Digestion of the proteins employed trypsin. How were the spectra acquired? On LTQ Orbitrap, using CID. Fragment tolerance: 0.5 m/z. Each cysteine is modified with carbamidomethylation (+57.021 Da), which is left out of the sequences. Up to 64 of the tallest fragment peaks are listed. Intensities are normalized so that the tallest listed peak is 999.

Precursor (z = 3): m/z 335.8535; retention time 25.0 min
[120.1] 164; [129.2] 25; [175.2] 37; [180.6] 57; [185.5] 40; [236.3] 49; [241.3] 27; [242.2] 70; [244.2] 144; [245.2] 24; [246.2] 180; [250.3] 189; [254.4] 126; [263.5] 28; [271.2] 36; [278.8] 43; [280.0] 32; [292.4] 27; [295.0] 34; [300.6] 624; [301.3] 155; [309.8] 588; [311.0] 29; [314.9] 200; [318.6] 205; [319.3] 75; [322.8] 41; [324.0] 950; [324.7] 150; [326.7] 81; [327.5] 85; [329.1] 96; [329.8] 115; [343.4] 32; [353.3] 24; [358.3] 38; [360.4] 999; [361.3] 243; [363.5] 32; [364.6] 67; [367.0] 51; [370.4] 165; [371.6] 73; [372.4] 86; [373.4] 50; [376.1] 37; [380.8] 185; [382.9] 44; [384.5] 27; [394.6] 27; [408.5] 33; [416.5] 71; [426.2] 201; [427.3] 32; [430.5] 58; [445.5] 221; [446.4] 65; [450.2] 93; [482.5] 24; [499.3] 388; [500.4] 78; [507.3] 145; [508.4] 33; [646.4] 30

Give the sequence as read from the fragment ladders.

For the precursor at m/z 335.8535 in charge state 3+, the neutral mass is 1004.539 Da.

Reading the y ions from the C-terminus, with water plus a proton (19.018) as the start:
y1 175.2: +156.2 = R
y2 246.2: +71.0 = A
y3 360.4: +114.2 = N
y4 507.3: +146.9 = F
The whole peptide (MH+) lies 498.2 above the last y ion, matching a gap, not read here

The b series is read from the N-terminus and starts from a proton (1.007):
b2 242.2: +241.2 = tentatively K/Q + L/I, order unknown
b3 370.4: +128.2 = K/Q
b4 499.3: +128.9 = E
b5 646.4: +147.1 = F
From the final b ion to the whole peptide (MH+ minus water): 341.1 = a gap, not read here

These singly charged ions give only part of the sequence: [241.2 Da](K/Q)EFNAR.

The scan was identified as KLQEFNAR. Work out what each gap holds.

241.2 = KL (calculated 241.179)
Calculated mass 1004.540 Da; observed 1004.539 Da.

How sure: firm, 99%
Peak identities:
- 175.2: y1
- 246.2: y2
- 360.4: y3
- 507.3: y4
- 254.4: y4²⁺
- 318.6: y5²⁺
- 242.2: b2
- 370.4: b3
- 499.3: b4
- 250.3: b4²⁺
- 646.4: b5
- 324.0: b5²⁺
- 380.8: b6²⁺
- 309.8: y5-H2O²⁺
- 314.9: b5-H2O²⁺
- 120.1: Imm-F
- 361.3: y3 13C
- 500.4: b4 13C
- 508.4: y4 13C